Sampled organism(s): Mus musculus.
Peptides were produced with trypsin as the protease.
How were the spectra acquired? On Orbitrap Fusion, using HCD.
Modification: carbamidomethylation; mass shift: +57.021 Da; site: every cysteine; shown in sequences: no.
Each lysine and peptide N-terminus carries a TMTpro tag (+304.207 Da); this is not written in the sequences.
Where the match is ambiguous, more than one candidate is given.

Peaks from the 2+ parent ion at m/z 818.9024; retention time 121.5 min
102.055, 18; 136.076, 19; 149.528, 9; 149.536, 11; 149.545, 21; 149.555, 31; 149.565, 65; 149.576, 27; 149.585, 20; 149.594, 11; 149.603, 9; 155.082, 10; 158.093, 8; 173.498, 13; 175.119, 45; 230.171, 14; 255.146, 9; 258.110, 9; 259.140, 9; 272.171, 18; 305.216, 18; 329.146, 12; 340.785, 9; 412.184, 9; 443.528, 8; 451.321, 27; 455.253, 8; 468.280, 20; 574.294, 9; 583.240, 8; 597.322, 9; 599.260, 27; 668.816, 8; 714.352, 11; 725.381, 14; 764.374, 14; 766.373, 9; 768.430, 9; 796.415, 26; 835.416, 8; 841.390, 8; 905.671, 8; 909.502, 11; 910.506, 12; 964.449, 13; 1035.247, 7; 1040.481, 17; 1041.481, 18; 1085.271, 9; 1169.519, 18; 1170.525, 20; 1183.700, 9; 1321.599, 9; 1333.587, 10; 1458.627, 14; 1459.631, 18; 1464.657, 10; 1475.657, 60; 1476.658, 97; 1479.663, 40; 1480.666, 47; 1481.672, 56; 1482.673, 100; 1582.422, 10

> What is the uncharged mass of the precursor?
Neutral mass = 2 × (m/z − 1.00728) = 1635.790 Da.

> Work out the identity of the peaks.
- y1 +R, 175.12
- y4 +CYT, 599.26
- y6 +IE, 841.39
- y8 +QA, 1040.48
- y9 +E, 1169.52
- b1 +Y, 468.28
- b2 +E, 597.32
- b3 +Q, 725.38
- b4 +A, 796.42
- b5 +I, 909.50
- y1-NH3, 158.09
- y2-NH3, 259.14
- immonium E, 102.06
- immonium Y, 136.08
- whole tag, 305.22
- b5 13C, 910.51
- y8 13C, 1041.48
- y9 13C, 1170.53

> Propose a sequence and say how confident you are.
YEQAIECYTR
Chance of being right: 99%
Next best: none close